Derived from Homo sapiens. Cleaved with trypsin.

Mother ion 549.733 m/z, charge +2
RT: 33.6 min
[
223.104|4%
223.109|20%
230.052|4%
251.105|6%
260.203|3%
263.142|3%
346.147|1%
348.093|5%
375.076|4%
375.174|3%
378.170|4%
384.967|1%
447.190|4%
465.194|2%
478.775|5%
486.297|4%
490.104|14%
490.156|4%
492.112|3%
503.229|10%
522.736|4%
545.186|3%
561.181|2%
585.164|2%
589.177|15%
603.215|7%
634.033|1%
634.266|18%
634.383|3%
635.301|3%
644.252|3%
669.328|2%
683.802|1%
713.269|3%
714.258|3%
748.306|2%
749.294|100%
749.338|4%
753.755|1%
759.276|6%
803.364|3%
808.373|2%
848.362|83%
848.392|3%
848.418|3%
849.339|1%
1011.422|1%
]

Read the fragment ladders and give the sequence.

Converting the precursor at m/z 549.733 (2+) to neutral mass gives 1097.451 Da.

Beginning at water plus a proton (19.018), read the y ions from the C-terminus:
y ion 503.229: +484.211 = an unread stretch
y ion 634.266: +131.037 = M
y ion 749.294: +115.028 = D
y ion 848.362: +99.068 = V
y ion 1011.422: +163.060 = Y
Beyond the last y ion, up to the whole peptide (MH+): 87.04 = S

Reading the b ions from the N-terminus, with a proton (1.007) as the start:
b2 251.105: +250.098 = a gap that could be S + Y
b4 465.194: +214.089 = a gap that could be D + V

From these steps alone: SYVDM[484.211 Da].

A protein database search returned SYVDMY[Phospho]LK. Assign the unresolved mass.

484.211: Y[Phospho]LK, 484.209 by calculation
The peptide's calculated mass is 1097.450 Da.

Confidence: 0.99
Fragment assignments: 223.109: a2 | 251.105: b2 | 375.076: internal-MY[Phospho] | 447.190: b4-H2O | 465.194: b4 | 490.104: internal-DMY[Phospho] | 503.229: y3 | 634.266: y4 | 749.294: y5 | 848.362: y6 | 1011.422: y7